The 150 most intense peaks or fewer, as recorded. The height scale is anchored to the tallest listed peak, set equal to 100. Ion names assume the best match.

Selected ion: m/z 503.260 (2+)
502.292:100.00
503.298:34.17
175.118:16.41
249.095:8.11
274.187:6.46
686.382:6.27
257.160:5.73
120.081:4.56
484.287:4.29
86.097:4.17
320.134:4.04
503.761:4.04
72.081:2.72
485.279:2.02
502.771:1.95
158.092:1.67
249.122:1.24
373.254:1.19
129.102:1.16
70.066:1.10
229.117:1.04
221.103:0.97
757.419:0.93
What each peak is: P immonium at 70.066; L/I immonium at 86.097; y1-NH3 at 158.092; y1 at 175.118; a2 at 221.103; b2 at 249.095; b3 at 320.134; y6 at 686.382; y7 at 757.419
Possible peptides:
1. [-17.0265]-QHAPITAER (90%)
Chemical formula: C43H68N14O14
Intensity explained: 20%
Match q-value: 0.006
Species: Pseudomonas putida
Order not shown by the fragments: Q1-H2, P4-E8

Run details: Species of origin: Pseudomonas putida KT2440. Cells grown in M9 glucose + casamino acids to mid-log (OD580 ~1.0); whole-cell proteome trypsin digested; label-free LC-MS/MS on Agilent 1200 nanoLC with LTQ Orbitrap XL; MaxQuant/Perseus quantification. Proteolysis was carried out with trypsin. The mass spectrometer used for acquisition was LTQ Orbitrap XL.